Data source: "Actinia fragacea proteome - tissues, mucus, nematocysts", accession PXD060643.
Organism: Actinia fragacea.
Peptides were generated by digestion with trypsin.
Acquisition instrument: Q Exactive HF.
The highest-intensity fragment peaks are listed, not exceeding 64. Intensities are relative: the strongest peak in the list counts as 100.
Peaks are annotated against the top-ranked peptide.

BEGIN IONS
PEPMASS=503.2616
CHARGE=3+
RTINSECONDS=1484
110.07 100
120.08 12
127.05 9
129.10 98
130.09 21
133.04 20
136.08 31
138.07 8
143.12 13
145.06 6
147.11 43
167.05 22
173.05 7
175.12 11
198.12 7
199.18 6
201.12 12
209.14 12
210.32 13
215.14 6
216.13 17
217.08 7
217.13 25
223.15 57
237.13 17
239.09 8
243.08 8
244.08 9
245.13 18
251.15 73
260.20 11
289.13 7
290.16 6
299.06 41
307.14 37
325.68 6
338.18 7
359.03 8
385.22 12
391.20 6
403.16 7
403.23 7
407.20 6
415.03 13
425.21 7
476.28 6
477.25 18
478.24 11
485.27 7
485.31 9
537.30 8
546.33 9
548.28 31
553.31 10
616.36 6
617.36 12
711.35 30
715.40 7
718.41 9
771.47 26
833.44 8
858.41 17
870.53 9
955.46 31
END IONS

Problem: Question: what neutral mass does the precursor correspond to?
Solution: 1506.763 Da, calculated as (m/z − 1.00728) × 3.

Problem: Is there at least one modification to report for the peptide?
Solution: Yes, the peptide carries carbamidomethylation on C12.

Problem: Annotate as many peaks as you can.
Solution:
  147.11 y1 +K
  307.14 y2 +C(+57.02)
  477.25 y4 +GL
  548.28 y5 +A
  711.35 y6 +Y
  858.41 y7 +F
  955.46 y8 +P
  478.24 y8 2+
  251.15 b2 +HL
  338.18 b3 +S
  425.21 b4 +S
  553.31 b5 +K
  325.68 b6 2+ +P
  129.10 y1-H2O
  130.09 y1-NH3
  289.13 y2-H2O
  407.20 b4-H2O
  223.15 a2
  198.12 SK-H2O internal
  201.12 LS internal
  216.13 SK internal
  217.13 PF-CO internal
  245.13 PF internal
  110.07 H immonium
  120.08 F immonium
  133.04 C(cam) immonium
  136.08 Y immonium

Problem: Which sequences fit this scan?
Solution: HLSSKPFYAGLC(+57.02)K, probability 0.99

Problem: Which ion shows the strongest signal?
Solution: The peak at m/z 110.07 comes from H immonium, that is, the immonium ion of histidine.